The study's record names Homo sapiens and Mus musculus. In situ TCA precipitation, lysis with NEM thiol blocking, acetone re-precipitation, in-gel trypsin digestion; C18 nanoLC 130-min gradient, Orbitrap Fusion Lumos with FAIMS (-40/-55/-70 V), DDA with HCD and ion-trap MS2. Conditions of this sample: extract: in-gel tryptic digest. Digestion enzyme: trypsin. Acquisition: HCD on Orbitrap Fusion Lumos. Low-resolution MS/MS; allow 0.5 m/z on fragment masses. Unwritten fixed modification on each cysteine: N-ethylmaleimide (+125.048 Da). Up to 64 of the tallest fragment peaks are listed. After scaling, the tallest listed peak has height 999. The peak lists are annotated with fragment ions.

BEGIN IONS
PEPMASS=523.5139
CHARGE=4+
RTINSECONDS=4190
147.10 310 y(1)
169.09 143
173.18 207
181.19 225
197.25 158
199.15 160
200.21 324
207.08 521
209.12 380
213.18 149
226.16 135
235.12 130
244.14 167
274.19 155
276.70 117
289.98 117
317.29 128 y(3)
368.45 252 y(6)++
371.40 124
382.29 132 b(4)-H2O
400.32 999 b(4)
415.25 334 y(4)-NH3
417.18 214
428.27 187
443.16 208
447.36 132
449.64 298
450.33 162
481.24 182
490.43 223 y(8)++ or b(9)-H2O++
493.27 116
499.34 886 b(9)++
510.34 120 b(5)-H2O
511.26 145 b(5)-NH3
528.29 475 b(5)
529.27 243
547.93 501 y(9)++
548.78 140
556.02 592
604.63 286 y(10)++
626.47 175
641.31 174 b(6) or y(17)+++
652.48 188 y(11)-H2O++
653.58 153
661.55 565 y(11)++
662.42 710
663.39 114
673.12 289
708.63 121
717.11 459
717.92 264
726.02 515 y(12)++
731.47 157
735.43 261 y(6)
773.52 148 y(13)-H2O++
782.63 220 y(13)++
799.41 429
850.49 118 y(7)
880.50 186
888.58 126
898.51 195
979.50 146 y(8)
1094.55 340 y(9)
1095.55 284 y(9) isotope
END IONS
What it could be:
* [Acetyl]-KAGTQIENIDEDFRDGLK, strong, 85%
* K[Acetyl]AGTQIENIDEDFRDGLK, very weak, 5%
Same sequence; the site is what is uncertain.
Modifications: acetylation on the N-terminus | Elemental formula: C89H143N25O33 | Precursor error: -0.7 ppm | Intensity explained: 46% | Measured neutral mass: 2090.026 Da